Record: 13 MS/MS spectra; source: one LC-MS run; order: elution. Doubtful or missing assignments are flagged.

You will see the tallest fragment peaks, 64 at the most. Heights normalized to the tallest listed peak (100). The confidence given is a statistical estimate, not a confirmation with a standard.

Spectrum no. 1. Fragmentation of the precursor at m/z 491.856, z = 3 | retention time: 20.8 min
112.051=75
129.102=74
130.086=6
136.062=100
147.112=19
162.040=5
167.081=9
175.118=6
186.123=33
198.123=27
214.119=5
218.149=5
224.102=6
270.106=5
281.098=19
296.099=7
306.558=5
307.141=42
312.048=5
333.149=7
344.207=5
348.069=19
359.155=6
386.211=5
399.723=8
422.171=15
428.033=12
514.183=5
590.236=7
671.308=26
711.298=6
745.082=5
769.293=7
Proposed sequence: KS[Phospho]PGDEDDKDC[Carbamidomethyl]K, probability 90%
Calculated mass: 1472.5491 Da
Peaks accounted for:
mz,ion
129.10,y1-H2O
307.14,y2
198.12,b2-H3PO4
147.11,y1
422.17,y3
296.10,b2
333.15,y5^2+
359.16,DDK internal
711.30,b7-H3PO4
130.09,y1-NH3
270.11,PGD internal

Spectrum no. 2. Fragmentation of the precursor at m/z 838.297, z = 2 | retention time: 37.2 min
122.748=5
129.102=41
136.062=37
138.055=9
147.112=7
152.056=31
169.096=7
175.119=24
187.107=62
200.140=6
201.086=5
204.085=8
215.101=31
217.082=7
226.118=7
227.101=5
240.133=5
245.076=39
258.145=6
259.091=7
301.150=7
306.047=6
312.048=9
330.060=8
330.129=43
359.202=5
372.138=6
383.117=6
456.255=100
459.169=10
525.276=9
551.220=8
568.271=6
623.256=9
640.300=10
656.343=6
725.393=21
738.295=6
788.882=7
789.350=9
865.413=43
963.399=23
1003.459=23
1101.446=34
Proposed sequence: DVDESS[Phospho]PQDS[Phospho]PPSR, probability 70%; else DVDES[Phospho]SPQDS[Phospho]PPSR, probability 25%
Peaks accounted for for the first candidate:
mz,ion
456.26,y4
187.11,a2
330.13,b3
865.41,y8-H3PO4
245.08,DE internal
215.10,b2
175.12,y1
963.40,y8
640.30,y6-H3PO4
459.17,b4
623.26,y5
525.28,y5-H3PO4
217.08,ES internal
226.12,PQ internal
359.20,y3

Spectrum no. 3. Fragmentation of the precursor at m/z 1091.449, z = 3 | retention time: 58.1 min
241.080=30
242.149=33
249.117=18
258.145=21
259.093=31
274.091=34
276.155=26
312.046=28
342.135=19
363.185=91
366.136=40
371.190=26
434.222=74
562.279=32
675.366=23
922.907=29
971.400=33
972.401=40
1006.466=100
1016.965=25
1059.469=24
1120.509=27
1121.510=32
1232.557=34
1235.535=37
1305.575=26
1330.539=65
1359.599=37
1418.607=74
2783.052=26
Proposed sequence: GSSQPASHKGS[Phospho]PEPSEINS[Phospho]DDNTDLQASEK, probability 45%; else GSS[Phospho]QPASHKGSPEPSEINS[Phospho]DDNTDLQASEK, probability 15%; else GSSQPAS[Phospho]HKGSPEPSEINS[Phospho]DDNTDLQASEK, probability 10%; else GS[Phospho]SQPASHKGSPEPSEINS[Phospho]DDNTDLQASEK, probability 10%
Peaks accounted for for the first candidate:
mz,ion
1006.47,b11-H3PO4
363.19,y3
434.22,y4
1418.61,y13-H3PO4
1330.54,b13
1235.54,y11
1232.56,b13-H3PO4
242.15,LQ internal
562.28,y5
1121.51,y10 isotope
922.91,y17-H3PO4^2+
1120.51,y10
276.16,y2
675.37,y6
258.15,y2-H2O
342.14,b4-H2O

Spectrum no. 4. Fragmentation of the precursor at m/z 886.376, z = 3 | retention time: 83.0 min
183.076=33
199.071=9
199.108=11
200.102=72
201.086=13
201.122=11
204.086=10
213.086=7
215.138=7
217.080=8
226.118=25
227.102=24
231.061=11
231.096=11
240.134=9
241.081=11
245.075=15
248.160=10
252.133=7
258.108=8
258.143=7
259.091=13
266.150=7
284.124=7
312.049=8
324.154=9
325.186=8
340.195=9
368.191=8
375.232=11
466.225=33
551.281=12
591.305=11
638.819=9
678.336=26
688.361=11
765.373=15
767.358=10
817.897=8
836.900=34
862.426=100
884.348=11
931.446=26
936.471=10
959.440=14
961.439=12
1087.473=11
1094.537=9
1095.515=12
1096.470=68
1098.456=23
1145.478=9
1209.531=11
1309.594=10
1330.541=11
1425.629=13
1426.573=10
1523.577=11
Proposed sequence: AQPAPPELNSESEDYS[Phospho]PSSSETVR, probability 90%
Calculated mass: 2656.1178 Da
Peaks accounted for:
mz,ion
862.43,y8
200.10,b2
1096.47,y20-H3PO4^2+
183.08,b2-NH3
466.23,y9-H3PO4^2+
678.34,y6
931.45,y9-H3PO4
226.12,QP internal
227.10,PE internal
765.37,y7
245.08,ED internal
551.28,PPELN internal
1523.58,y13
375.23,y3
231.10,ET internal
591.31,y5
201.12,TV internal
1209.53,y11-H3PO4
199.11,PE-CO internal
324.15,PPE internal
199.07,SE-H2O internal
1145.48,y20^2+
340.20,a4
217.08,SE internal
368.19,b4
266.15,PAP internal
213.09,ET-H2O internal

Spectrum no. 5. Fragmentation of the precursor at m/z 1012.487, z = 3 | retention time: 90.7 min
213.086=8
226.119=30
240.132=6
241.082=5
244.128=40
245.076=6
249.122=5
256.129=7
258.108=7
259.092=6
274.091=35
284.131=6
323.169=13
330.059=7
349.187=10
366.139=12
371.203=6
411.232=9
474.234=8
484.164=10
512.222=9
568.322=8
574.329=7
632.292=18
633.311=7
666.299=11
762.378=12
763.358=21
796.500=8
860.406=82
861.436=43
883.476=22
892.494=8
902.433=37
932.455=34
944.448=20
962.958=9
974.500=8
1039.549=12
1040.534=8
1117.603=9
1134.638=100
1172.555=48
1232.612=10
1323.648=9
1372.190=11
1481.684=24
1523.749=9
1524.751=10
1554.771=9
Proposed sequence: RRATLGPT[Phospho]PTTPPQPPDPSQPPPGPMQH, probability 50%; else RRATLGPTPTT[Phospho]PPQPPDPSQPPPGPMQH, probability 20%; else RRAT[Phospho]LGPTPTTPPQPPDPSQPPPGPMQH, probability 10%; else RRATLGPTPT[Phospho]TPPQPPDPSQPPPGPMQH, probability 5%
Peaks accounted for for the first candidate:
mz,ion
1134.64,b11-H3PO4
860.41,y8
1172.56,y11
902.43,y17^2+
932.46,b17^2+
226.12,PQ internal
1481.68,y14
883.48,b17-H3PO4^2+
763.36,y7
944.45,y18-NH3^2+
323.17,PPQ internal
1039.55,b20-H3PO4^2+
666.30,y6
1232.61,b11
349.19,PPPG internal
1554.77,b14
512.22,y4
213.09,PD internal
284.13,y2

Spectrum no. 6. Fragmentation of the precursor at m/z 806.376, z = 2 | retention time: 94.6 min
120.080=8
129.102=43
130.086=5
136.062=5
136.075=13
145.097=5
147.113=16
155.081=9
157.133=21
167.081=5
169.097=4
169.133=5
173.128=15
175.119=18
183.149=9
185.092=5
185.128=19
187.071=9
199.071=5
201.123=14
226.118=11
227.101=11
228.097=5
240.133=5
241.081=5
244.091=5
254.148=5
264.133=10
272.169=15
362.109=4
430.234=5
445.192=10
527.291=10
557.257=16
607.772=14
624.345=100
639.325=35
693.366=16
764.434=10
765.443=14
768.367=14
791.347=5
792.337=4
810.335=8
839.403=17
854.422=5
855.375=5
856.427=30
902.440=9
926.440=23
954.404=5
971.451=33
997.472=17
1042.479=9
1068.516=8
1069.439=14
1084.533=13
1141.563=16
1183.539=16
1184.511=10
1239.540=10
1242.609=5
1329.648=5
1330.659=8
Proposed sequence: ALSTGLDYS[Phospho]PPSAPR, probability 99%
Calculated mass: 1610.7342 Da
Peaks accounted for:
mz,ion
624.35,y6
971.45,y9-H3PO4
856.43,y8-H3PO4
157.13,a2
185.13,b2
175.12,y1
1141.56,y11-H3PO4
693.37,y7-H3PO4
173.13,LS-CO internal
272.17,y2
201.12,LS internal
1069.44,y9
136.08,imm Y
1084.53,b11-H3PO4
527.29,y5
1239.54,y11
791.35,y7
254.15,b3-H2O
167.08,PS-H2O internal
1242.61,b13-H3PO4
954.40,y8
430.23,b5
185.09,PS internal
1329.65,y13-H3PO4
362.11,S[Phospho]PP internal
169.10,AP internal

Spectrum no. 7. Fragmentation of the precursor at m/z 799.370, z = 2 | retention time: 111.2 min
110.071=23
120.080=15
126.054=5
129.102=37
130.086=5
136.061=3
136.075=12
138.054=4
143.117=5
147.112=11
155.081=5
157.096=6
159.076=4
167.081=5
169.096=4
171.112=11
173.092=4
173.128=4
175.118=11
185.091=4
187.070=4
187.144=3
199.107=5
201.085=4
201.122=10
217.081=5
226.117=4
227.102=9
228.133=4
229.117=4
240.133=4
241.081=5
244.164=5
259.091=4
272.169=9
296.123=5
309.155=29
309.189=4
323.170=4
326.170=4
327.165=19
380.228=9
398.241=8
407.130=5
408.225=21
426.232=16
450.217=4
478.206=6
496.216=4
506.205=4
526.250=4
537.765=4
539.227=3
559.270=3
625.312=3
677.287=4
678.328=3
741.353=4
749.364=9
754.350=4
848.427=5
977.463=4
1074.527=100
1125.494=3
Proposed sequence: GLS[Phospho]SVPEVAEVESSK, probability 60%; else GLSS[Phospho]VPEVAEVESSK, probability 35%
Peaks accounted for for the first candidate:
mz,ion
1074.53,y10
129.10,y1-H2O
327.17,b4-H3PO4
426.23,b5-H3PO4
147.11,y1
171.11,b2
749.36,y7
407.13,b4-H2O
130.09,y1-NH3
143.12,a2
848.43,y8
450.22,y4
537.77,y10^2+
326.17,VPE internal
526.25,PEVAE internal
240.13,b3-H3PO4
625.31,PEVAEV internal
678.33,y6

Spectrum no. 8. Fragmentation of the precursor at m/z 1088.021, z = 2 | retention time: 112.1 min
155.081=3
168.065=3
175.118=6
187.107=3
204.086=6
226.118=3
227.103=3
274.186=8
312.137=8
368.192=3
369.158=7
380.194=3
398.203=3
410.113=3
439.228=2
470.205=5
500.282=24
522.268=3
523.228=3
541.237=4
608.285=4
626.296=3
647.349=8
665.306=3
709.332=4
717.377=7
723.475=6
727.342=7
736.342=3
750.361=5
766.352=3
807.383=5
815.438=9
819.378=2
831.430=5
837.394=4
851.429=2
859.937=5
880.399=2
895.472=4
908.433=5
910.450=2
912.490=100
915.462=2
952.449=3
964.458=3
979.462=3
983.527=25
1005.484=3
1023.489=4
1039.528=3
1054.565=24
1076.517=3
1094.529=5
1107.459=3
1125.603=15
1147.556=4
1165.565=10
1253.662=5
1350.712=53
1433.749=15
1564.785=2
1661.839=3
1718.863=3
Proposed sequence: SVATGPMT[Phospho]PQAAAPPAFPEVR, probability 99%
Calculated mass: 2174.0231 Da | Species: Macaca mulatta
Peaks accounted for:
mz,ion
912.49,y8
1350.71,y13
983.53,y9
500.28,y4
1054.57,y10
1125.60,y11
1433.75,y14-H3PO4
1165.57,b13-H3PO4
815.44,y7
647.35,y5
274.19,y2
727.34,b8-H3PO4
717.38,y14-H3PO4^2+
175.12,y1
1094.53,b12-H3PO4
1253.66,y12
859.94,y17-H3PO4^2+
831.43,y16-H3PO4^2+
1023.49,b11-H3PO4
895.47,y8-NH3
226.12,PQ internal
398.20,b5-H2O
187.11,b2
227.10,PE internal
1661.84,y16-H3PO4
1718.86,y17-H3PO4
626.30,b7-H2O
410.11,PMT[Phospho] internal
368.19,PQAA internal
952.45,b10-H3PO4
155.08,GP internal
1564.79,y15-H3PO4
439.23,PQAAA internal
910.45,y18-H3PO4^2+

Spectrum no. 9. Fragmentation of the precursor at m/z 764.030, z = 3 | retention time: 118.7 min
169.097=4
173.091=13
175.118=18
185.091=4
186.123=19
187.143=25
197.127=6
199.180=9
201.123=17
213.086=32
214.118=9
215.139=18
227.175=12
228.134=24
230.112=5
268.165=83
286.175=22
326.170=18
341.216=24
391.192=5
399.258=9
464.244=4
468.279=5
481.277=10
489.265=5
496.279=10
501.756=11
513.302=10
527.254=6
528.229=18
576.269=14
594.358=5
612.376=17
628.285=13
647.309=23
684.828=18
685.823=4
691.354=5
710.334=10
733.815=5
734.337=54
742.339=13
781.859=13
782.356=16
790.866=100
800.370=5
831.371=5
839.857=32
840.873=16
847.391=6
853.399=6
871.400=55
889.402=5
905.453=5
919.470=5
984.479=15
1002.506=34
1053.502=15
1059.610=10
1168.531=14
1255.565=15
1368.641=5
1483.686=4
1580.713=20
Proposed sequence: ATLLNVPDLSDS[Phospho]IHSANASER, probability 98%
Calculated mass: 2289.0638 Da
Peaks accounted for:
mz,ion
790.87,y15-H3PO4^2+
268.17,b3-H2O
871.40,y8
734.34,y7
213.09,PD internal
839.86,y15^2+
187.14,TL-CO internal
228.13,LN internal
341.22,LLN internal
647.31,y6
286.18,b3
1580.71,y15-H3PO4
186.12,NV-CO internal
684.83,y13-H3PO4^2+
215.14,TL internal
326.17,PDL internal
175.12,y1
528.23,PDLSD internal
201.12,LS internal
612.38,b6
1053.50,y10-H3PO4
984.48,y9
1255.57,y12-H3PO4
576.27,y5
1168.53,y11-H3PO4
628.29,y12-H3PO4^2+
173.09,b2
742.34,y14-H3PO4^2+
227.18,LL internal
513.30,b5
496.28,b5-NH3
399.26,b4
199.18,LL-CO internal
214.12,NV internal
197.13,VP internal
527.25,y10-H3PO4^2+
853.40,y8-H2O
733.82,y13^2+
594.36,b6-H2O
391.19,y3
1368.64,y13-H3PO4
889.40,y16^2+
1483.69,y14-H3PO4
185.09,PD-CO internal

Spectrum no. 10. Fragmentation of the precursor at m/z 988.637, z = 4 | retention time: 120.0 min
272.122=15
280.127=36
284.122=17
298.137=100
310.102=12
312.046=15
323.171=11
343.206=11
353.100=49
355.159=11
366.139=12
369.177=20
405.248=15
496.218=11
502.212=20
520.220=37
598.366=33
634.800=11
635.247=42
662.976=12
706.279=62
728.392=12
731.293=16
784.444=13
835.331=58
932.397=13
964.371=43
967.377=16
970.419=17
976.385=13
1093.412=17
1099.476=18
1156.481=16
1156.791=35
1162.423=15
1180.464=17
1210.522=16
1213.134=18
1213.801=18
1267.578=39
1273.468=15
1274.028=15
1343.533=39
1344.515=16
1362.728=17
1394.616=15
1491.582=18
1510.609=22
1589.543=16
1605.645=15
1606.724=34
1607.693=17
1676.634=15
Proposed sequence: ESVASGDDRAEEDMDEAIEKGEAEQS[Phospho]EEEADEEDK, probability 60%; else ES[Phospho]VASGDDRAEEDMDEAIEKGEAEQSEEEADEEDK, probability 20%; else ESVAS[Phospho]GDDRAEEDMDEAIEKGEAEQSEEEADEEDK, probability 5%
Peaks accounted for for the first candidate:
mz,ion
298.14,b3-H2O
706.28,y6
835.33,y7
964.37,y8
635.25,y5
1343.53,b13-H2O
520.22,y4
369.18,b4-H2O
502.21,y4-H2O
1099.48,b11-H2O
1093.41,y9
970.42,b10-H2O
1344.52,b13-NH3
967.38,y17-H3PO4^2+
1676.63,y15-H3PO4
1162.42,y10-H3PO4
1274.03,b24-NH3^2+

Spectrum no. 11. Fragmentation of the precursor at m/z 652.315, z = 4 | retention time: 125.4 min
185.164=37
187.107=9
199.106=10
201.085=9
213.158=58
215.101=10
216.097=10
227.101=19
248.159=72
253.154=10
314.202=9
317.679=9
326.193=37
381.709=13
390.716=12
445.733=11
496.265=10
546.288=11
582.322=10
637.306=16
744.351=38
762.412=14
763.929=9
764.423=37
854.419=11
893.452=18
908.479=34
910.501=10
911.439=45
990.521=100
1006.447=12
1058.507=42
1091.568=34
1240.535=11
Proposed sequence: KLGDVS[Phospho]PTQIDVSQFGSFKEDTK, probability 85%
Calculated mass: 2605.2313 Da
Peaks accounted for:
mz,ion
248.16,y2
911.44,y8
1058.51,y9
744.35,y13^2+
908.48,b9-H3PO4
637.31,y11^2+
390.72,b8-H3PO4^2+
1006.45,b9
854.42,y7
216.10,SQ internal
199.11,b4-NH3^2+
215.10,DV internal
496.27,b5-NH3
582.32,b6-H3PO4
187.11,VS internal

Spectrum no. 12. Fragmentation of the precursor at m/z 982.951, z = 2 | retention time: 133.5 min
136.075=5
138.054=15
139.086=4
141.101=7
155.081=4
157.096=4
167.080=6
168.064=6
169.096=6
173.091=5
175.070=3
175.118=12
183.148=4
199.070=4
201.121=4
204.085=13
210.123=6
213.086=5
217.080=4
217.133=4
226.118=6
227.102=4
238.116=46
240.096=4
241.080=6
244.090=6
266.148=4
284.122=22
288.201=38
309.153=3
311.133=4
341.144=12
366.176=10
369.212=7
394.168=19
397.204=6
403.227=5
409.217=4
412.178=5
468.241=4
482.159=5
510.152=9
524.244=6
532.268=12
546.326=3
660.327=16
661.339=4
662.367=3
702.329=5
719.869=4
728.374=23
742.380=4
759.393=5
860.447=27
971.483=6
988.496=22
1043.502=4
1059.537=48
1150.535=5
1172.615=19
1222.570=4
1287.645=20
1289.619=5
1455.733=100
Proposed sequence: SSS[Phospho]PAPADIAQTVQEDLR, probability 95%
Calculated mass: 1963.8888 Da
Peaks accounted for:
mz,ion
1455.73,y13
1059.54,y9
288.20,y2
860.45,y7
728.37,y13^2+
284.12,PAD internal
988.50,y8
1287.65,y11
1172.62,y10
660.33,y5
175.12,y1
532.27,y4
341.14,b4-H3PO4
510.15,b5
141.10,PA-CO internal
244.09,b3-H3PO4
169.10,PA internal
397.20,PADI internal
412.18,b5-H3PO4
482.16,a5
759.39,y6
403.23,y3
266.15,PAP internal
201.12,TV internal
468.24,PADIA internal
175.07,b2

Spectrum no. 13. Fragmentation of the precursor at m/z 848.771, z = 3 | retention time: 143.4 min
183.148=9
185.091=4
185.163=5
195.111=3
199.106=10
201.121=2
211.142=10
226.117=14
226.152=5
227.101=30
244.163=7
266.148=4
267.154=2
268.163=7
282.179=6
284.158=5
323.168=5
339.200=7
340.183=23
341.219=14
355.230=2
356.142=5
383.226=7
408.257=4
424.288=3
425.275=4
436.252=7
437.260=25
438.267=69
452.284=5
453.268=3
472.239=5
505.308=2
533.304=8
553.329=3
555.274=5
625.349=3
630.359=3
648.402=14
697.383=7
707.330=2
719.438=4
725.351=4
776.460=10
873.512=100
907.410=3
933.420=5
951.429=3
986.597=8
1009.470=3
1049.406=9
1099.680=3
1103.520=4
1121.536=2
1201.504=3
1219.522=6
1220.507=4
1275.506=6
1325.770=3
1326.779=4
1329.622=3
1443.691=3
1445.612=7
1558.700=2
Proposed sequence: GIPLATGDTS[Phospho]PEPELLPGAPLPPPK, probability 85%; else GIPLATGDT[Phospho]SPEPELLPGAPLPPPK, probability 15%
Calculated mass: 2543.2924 Da | Species: Macaca mulatta
Peaks accounted for for the first candidate:
mz,ion
873.51,y9
438.27,y4
227.10,PE internal
437.26,y9^2+
340.18,PEL internal
226.12,PGA internal
648.40,y6
341.22,y3
211.14,IP internal
776.46,y8
199.11,PE-CO internal
183.15,IP-CO internal
986.60,y10
533.30,PGAPLP internal
268.16,b3
436.25,PGAPL internal
383.23,PLAT internal
244.16,y2
339.20,LPGA internal
1445.61,b14
1219.52,b12
282.18,PLA internal
323.17,PGAP internal
226.15,y2-H2O
452.28,b5
356.14,EPE internal
555.27,PLATGD internal
719.44,y7
1326.78,y13 isotope
1325.77,y13
1099.68,y11
424.29,a5
1201.50,b12-H2O
553.33,b6
453.27,PELL internal
195.11,PP internal
1558.70,b15
1121.54,b12-H3PO4

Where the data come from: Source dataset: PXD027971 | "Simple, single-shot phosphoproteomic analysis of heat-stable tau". Species listed for the study: Macaca mulatta and Rattus norvegicus. Experimental condition: material: dorsolateral prefrontal cortex; time: 19.5 years of age; age group: aged, low tau phosphorylation; extract: heat-stable fraction, TiO2 phosphopeptide enrichment. enzyme=trypsin. The instrument in this experiment was Q Exactive.